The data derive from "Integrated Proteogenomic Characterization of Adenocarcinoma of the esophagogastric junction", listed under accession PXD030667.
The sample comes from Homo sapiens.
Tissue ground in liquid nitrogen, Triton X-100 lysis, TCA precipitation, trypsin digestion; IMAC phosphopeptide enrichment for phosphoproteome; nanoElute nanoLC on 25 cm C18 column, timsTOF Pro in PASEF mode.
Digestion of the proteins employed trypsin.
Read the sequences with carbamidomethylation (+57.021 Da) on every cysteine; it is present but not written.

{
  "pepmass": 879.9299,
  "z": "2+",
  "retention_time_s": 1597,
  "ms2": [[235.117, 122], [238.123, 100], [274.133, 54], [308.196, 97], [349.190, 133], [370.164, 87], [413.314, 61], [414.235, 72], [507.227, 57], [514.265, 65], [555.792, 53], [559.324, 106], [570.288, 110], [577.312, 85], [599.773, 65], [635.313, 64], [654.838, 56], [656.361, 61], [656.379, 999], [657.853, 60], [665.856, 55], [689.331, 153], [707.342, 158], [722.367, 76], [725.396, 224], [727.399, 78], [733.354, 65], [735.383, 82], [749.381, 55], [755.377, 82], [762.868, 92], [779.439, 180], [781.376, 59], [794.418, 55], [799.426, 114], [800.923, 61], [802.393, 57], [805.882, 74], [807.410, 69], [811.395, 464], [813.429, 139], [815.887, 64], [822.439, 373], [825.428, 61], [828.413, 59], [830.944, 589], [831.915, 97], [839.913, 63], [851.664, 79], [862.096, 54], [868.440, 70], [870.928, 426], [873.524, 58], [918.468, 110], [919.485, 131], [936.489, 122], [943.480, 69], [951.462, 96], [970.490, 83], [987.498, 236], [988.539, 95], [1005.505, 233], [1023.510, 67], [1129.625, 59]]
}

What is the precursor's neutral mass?
In daltons, 1757.845, from (m/z − 1.00728) × 2.

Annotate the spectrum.
349.190 -> y3 +MAK, 559.324 -> y5 +PL, 656.379 -> y6 +P, 951.462 -> y8 +KS[+79.9663], 762.868 -> y14^2, 811.395 -> y15^2 +P, 235.117 -> b2 +HP, 507.227 -> b5 +TGN, 707.342 -> b7 +SI, 936.489 -> b9 +TK, 725.396 -> y7-H3PO4, 802.393 -> y15-H2O^2, 689.331 -> b7-H2O, 918.468 -> b9-H2O, 1005.505 -> b10-H3PO4, 722.367 -> b14-H3PO4^2, 830.944 -> precursor-H3PO4^2, 870.928 -> precursor-H2O^2, 308.196 -> internal PPL, 570.288 -> internal PTGNSI

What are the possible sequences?
HPTGNSITKS[+79.9663]PPLMAK (99%)

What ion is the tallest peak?
The peak at m/z 656.379 belongs to y6, i.e. the last 6 residues (PPLMAK), charge 1+.

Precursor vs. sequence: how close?
The mass error is -4.7 ppm, as the calculated m/z is 879.9341.

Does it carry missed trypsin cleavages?
1 found, after K9.